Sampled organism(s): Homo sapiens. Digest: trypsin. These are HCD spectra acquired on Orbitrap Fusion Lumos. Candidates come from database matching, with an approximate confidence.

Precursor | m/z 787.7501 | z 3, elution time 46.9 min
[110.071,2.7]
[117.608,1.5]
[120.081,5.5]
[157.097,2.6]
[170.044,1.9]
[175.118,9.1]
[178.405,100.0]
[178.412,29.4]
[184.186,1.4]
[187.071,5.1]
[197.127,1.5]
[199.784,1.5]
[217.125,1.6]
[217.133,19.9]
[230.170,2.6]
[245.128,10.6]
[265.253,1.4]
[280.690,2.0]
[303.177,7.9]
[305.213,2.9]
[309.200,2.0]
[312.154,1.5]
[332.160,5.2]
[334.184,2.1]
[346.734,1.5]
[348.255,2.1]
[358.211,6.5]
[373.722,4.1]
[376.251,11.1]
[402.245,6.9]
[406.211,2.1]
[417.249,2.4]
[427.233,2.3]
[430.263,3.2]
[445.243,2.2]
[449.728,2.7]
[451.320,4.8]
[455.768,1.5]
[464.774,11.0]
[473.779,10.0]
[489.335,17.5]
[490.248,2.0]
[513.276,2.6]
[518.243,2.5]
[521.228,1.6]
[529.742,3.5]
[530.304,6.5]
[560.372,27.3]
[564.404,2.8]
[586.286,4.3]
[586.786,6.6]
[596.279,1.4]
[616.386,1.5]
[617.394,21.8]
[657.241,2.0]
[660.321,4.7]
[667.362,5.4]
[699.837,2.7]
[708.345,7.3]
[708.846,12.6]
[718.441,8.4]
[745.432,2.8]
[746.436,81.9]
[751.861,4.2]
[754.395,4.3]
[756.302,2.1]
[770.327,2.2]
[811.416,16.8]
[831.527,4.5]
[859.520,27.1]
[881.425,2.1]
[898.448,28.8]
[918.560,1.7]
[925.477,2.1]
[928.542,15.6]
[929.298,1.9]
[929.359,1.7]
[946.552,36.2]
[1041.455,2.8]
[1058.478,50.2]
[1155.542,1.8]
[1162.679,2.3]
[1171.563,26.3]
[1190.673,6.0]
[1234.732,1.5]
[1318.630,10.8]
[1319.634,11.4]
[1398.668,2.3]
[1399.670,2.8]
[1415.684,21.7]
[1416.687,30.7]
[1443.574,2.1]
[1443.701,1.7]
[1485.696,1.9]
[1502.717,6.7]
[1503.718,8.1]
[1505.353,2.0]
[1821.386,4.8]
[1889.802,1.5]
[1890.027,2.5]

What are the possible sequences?
(tmtpro)-ALAGEISPFLC(cam)SGSHQVQR
Conf.: 0.99
Other candidates: none close

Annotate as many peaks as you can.
- 110.071: Imm-H
- 120.081: Imm-F
- 175.118: y1
- 187.071: GE internal
- 217.133: PF-CO internal
- 245.128: PF internal
- 303.177: y2
- 305.213: intact tag
- 332.160: SPF internal
- 334.184: y5++
- 348.255: a1
- 358.211: PFL internal
- 376.251: b1
- 402.245: y3
- 406.211: y7++
- 445.243: ISPF internal
- 449.728: y8++
- 489.335: b2
- 513.276: y4-NH3
- 518.243: PFLC(cam) internal
- 521.228: y9-NH3++
- 529.742: y9++
- 530.304: y4
- 560.372: b3
- 586.286: y10++
- 617.394: b4
- 667.362: y5
- 699.837: y12-NH3++
- 708.345: y12++
- 718.441: a5
- 746.436: b5
- 751.861: y13++
- 754.395: y6
- 811.416: y7
- 831.527: a6
- 859.520: b6
- 881.425: y8-NH3
- 898.448: y8
- 918.560: a7
- 928.542: b7-H2O
- 946.552: b7
- 1041.455: y9-NH3
- 1058.478: y9
- 1162.679: a9
- 1171.563: y10
- 1190.673: b9
- 1318.630: y11
- 1319.634: y11 isotope
- 1398.668: y12-NH3
- 1399.670: y12-NH3 isotope
- 1415.684: y12
- 1416.687: y12 isotope
- 1485.696: y13-NH3
- 1502.717: y13
- 1503.718: y13 isotope